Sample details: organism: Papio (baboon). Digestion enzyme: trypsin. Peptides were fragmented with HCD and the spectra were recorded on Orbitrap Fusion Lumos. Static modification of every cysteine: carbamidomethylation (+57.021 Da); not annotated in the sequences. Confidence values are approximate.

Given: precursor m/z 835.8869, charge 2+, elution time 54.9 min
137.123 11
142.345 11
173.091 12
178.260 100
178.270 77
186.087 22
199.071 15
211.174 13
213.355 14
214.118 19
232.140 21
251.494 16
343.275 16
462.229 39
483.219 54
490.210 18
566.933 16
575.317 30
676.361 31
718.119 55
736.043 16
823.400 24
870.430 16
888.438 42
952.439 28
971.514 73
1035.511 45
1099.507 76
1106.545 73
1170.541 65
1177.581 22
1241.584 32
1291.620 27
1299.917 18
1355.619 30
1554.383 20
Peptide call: ESVNAAFEM(+15.99)TLTEGR
Match confidence: confident, 99%
Elemental formula: C69H111N19O27S | Mass error: -1.5 ppm | Bond coverage: 10 of 14 | Measured neutral mass: 1669.759 Da | Order taken from the database: E1-V3, T12-E13, G14-R15
Assigned peaks:
199.071: b2-H2O
232.140: y2
462.229: y4
483.219: b5-H2O
575.317: y5
676.361: y6
823.400: y7
888.438: y8-CH4SO
952.439: y8
1035.511: y9-CH4SO
1099.507: y9
1106.545: y10-CH4SO
1170.541: y10
1177.581: y11-CH4SO
1241.584: y11
1291.620: y12-CH4SO
1355.619: y12